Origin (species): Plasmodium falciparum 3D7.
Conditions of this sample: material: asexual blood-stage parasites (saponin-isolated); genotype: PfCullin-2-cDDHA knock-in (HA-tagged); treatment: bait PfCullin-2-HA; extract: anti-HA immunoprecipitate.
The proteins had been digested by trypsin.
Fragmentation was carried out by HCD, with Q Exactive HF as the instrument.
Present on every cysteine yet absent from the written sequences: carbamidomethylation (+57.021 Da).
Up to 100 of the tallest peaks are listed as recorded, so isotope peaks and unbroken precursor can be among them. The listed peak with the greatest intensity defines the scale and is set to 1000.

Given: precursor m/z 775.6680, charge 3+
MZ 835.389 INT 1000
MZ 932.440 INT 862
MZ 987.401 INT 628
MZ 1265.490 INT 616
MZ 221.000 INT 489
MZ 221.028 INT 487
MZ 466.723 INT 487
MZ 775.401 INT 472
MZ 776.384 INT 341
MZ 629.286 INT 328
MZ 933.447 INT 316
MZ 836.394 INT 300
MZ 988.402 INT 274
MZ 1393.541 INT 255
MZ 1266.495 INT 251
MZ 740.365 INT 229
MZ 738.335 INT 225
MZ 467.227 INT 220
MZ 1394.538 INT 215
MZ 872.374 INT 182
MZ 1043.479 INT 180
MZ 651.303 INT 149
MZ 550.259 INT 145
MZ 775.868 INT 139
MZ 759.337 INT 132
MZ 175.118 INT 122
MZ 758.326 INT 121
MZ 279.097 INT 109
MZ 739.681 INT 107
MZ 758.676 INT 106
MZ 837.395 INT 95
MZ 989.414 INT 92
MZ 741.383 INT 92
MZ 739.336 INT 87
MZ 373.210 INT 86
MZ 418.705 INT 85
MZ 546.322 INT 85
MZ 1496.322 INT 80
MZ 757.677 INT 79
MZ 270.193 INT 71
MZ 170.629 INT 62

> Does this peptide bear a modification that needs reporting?
No modifications to list.

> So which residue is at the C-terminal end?
The residue is arginine (R).

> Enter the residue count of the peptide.
Number of residues: 20.

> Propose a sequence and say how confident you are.
LRDEDENDYDQPPSTSSSNR [high, 99%]

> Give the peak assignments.
175.118 y1 +R
550.259 y5
651.303 y6 +T
738.335 y7 +S
835.389 y8 +P
932.440 y9 +P
466.723 y9^2
270.193 b2 +LR
629.286 b5 +DED
758.326 b6 +E
872.374 b7 +N
987.401 b8 +D
1265.490 b10 +YD
1393.541 b11 +Q
1043.479 y10-NH3
279.097 DY internal
467.227 y9^2 iso1
739.336 y7 iso1
836.394 y8 iso1
837.395 y8 iso2
933.447 y9 iso1
988.402 b8 iso1
989.414 b8 iso2
1266.495 b10 iso1
1394.538 b11 iso1

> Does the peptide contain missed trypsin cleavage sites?
1 in total, after R2.

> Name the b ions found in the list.
b2, b5, b6, b7, b8, b10 and b11.

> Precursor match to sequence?
We calculate m/z 775.6669, so the error is +1.4 ppm.

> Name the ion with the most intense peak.
Ion y8 is the peak at m/z 835.389: the last 8 residues (PSTSSSNR), charge 1+.